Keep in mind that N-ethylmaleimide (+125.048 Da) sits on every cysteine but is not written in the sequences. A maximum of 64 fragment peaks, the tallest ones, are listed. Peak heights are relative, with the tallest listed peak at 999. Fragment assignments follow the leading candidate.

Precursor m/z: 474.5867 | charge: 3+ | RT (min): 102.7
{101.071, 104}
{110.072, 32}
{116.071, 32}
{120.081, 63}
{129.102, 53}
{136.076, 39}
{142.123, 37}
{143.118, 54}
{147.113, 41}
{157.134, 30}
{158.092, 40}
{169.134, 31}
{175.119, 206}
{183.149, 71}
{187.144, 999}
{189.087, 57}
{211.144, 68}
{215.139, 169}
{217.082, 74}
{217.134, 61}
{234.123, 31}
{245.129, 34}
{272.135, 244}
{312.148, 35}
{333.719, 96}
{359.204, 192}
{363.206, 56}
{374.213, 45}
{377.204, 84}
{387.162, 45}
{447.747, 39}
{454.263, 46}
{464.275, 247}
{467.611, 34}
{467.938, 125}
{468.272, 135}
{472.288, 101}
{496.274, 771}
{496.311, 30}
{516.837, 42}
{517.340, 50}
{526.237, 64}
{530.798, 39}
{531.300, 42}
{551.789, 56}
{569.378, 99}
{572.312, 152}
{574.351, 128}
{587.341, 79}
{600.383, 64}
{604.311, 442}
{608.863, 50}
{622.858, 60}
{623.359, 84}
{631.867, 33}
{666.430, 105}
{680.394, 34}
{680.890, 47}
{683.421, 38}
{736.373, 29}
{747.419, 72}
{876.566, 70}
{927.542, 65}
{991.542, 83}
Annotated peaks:
- y1, 175.12
- y3, 359.20
- y4, 472.29
- y5, 600.38
- y6, 747.42
- y6²⁺, 374.21
- y7²⁺, 447.75
- y8, 991.54
- y8²⁺, 496.27
- y10²⁺, 604.31
- b2, 215.14
- y1-NH3, 158.09
- y6-CH4SO, 683.42
- y8-CH4SO, 927.54
- y8-CH4SO²⁺, 464.28
- y9-H2O²⁺, 551.79
- y10-CH4SO²⁺, 572.31
- a2, 187.14
- int LP-CO, 183.15
- int SE-CO, 189.09
- int LP, 211.14
- int SE, 217.08
- int PF-CO, 217.13
- int PF, 245.13
- immonium F, 120.08
Putative peptide: TLSEPFM[Oxidation]KLPSR
Estimated confidence: secure
Modified residues: oxidation on M7 | Molecular formula: C63H104N16O19S | Calculated monoisotopic mass: 1420.7384 Da | Precursor error: -0.1 ppm | Share of listed intensity explained: 63% | Cleavages seen: 8 of 11 | Order taken from the database: T1-L2, S3-E4, P10-S11
Likely co-fragmented peptide: RDDRPLPPLLAR, charge 3, m/z 473.61; its peaks: b2 272.14, b3 387.16, y5 569.38, y6 666.43, y8 876.57

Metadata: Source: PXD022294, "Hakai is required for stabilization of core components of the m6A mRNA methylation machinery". Sample organism: Drosophila melanogaster. Sample conditions: strain: S2R+; material: cells; genotype: control knockdown (lacZ dsRNA). The digesting enzyme was trypsin. The measurements used Q Exactive Plus as the mass spectrometer and HCD for fragmentation.